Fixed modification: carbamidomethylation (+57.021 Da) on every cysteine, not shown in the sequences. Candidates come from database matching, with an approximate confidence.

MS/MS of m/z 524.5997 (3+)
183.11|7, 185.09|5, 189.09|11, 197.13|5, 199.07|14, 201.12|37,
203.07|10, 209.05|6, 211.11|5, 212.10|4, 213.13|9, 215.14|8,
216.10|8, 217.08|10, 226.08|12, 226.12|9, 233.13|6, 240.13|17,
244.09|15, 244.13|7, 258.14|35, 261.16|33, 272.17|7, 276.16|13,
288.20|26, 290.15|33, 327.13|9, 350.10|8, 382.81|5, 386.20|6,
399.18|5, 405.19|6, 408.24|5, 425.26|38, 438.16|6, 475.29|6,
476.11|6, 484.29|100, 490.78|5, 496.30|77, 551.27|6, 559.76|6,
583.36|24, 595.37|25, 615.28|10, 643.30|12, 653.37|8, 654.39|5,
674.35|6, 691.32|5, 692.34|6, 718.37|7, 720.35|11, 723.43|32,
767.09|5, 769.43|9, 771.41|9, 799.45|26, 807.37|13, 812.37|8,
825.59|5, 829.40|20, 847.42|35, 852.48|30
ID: SDM(+15.99)LEKEQVAHIR (99%)
Mods: oxidation on M3
Molecular formula: C65H110N20O23S
Intensity explained: 28%
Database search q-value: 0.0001
Taxon: Homo sapiens
Measured neutral mass: 1570.777 Da
Residues the ladder does not order: S1-D2, L4-E5, I12-R13
Identified fragments: 203.07 [b2]; 213.13 [y3++]; 288.20 [y2]; 350.10 [b3]; 386.20 [internal KEQ]; 408.24 [y3-NH3]; 425.26 [y3]; 490.78 [y8++]; 496.30 [y4]; 595.37 [y5]; 723.43 [y6]; 852.48 [y7]

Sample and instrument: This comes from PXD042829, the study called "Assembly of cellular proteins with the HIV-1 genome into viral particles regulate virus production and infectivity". The sample was taken from Homo sapiens. Sample conditions: strain: SupT1; material: Flag immunoprecipitate from cell lysate. Proteins were digested with trypsin. Instrument of acquisition: Q Exactive. Note that fragments of known charge are reported as if singly charged.